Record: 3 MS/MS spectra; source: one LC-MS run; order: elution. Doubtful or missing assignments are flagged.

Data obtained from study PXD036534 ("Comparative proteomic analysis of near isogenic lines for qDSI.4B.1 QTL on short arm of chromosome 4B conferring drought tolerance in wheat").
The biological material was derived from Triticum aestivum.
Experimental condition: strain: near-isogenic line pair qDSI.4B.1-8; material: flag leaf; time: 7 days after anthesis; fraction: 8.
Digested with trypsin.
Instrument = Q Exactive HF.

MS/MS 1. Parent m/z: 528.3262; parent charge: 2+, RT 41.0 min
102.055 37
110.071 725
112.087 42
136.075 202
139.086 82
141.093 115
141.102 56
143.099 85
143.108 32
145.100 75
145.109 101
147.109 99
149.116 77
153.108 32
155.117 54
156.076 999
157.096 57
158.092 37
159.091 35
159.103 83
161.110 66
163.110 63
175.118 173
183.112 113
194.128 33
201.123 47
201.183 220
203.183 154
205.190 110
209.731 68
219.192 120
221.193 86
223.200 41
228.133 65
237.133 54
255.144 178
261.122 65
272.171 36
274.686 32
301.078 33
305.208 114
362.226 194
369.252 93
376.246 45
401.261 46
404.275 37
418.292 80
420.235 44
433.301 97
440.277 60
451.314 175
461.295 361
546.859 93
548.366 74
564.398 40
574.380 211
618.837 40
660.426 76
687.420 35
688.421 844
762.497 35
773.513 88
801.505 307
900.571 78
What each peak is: none
Top hit: no peptide assigned

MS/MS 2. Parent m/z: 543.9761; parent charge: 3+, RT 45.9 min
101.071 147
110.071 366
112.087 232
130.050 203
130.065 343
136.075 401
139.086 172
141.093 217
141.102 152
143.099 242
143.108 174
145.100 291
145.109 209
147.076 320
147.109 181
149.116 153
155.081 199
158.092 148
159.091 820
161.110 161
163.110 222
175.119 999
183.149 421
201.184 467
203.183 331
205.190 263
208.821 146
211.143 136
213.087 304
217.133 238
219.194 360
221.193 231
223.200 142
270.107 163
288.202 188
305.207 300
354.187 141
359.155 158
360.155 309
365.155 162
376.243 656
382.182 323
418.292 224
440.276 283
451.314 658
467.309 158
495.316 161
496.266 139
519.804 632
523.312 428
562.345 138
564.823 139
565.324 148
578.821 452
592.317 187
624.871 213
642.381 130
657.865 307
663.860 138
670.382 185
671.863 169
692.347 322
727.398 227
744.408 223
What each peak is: none
Top hit: none found

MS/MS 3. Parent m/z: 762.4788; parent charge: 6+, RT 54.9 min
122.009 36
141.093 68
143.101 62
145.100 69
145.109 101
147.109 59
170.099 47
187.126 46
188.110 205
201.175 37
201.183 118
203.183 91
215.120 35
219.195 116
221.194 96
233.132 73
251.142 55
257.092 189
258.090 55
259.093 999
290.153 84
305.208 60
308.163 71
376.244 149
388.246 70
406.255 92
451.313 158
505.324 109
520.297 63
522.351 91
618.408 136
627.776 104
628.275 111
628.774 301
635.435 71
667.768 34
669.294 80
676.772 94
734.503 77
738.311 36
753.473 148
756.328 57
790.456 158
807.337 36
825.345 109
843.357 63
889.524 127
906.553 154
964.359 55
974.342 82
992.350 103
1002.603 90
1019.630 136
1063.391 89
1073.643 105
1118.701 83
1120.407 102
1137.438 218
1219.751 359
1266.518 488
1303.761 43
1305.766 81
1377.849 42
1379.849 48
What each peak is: none
Top hit: unassigned
Part of the spectrum fits: (itraq8)-TVLGDVLAK(itraq8)/2 at m/z 762.48, with y2 522.351, y3 635.435, y4 734.503, b5 790.456, b6 889.524, y6 906.553, y8 1118.701